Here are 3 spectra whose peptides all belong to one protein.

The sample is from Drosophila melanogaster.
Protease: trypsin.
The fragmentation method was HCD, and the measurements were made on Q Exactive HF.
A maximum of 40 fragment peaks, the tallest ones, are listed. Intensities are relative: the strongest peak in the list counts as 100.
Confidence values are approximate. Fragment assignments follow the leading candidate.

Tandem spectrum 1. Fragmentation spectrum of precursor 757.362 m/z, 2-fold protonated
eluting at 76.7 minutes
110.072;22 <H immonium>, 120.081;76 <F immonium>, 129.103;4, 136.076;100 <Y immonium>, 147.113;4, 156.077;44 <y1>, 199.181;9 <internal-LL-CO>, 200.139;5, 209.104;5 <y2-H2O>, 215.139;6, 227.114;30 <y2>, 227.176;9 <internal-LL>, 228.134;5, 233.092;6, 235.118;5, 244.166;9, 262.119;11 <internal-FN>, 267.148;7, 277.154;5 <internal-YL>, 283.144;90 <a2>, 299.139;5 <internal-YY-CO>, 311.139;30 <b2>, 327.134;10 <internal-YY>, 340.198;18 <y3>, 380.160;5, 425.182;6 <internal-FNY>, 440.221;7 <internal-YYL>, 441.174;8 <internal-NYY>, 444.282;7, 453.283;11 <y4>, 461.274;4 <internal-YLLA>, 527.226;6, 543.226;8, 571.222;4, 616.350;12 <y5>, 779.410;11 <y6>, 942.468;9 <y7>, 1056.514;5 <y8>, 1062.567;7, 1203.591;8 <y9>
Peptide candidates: {"YFFNYYYLLAH": "high"}

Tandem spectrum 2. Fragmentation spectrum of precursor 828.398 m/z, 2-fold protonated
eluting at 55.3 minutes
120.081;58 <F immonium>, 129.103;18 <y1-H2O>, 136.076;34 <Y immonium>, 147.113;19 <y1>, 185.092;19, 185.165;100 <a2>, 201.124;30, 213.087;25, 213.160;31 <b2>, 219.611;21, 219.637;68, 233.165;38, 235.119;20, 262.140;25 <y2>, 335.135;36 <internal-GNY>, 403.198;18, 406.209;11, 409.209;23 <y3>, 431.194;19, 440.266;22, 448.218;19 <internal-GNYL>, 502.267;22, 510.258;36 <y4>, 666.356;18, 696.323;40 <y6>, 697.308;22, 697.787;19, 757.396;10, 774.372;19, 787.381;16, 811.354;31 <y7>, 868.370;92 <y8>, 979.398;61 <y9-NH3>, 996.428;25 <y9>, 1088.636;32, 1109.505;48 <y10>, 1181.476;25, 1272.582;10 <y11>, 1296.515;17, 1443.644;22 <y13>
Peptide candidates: {"IVGNYLQGN(+0.98)ADTFDK": "fairly high"}

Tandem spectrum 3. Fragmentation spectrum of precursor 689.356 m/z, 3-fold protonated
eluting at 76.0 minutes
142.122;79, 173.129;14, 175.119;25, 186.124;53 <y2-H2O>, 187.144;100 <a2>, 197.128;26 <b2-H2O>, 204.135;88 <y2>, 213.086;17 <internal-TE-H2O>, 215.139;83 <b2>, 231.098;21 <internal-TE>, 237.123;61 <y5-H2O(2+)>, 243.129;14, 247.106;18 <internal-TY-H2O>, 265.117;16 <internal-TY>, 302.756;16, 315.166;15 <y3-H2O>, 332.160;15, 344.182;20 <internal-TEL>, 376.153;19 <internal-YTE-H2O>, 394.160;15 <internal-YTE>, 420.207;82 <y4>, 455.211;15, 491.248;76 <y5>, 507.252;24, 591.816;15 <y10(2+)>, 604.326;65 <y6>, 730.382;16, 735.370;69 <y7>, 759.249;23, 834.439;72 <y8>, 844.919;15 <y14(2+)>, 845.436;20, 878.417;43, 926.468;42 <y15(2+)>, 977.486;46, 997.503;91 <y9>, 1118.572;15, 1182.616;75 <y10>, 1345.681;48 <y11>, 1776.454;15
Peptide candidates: {"ITYTELYK(+57.02)YVMLASEGK": "fairly high"}

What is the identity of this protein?
Larval serum protein 1 gamma chain (Lsp1gamma, P11997).

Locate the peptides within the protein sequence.
IVGNYLQGNADTFDK (424-438), YFFNYYYLLAH (439-449), ITYTELYKYVMLASEGK (636-652).

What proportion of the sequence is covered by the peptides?
Coverage by residue: 43 of 772 (6%).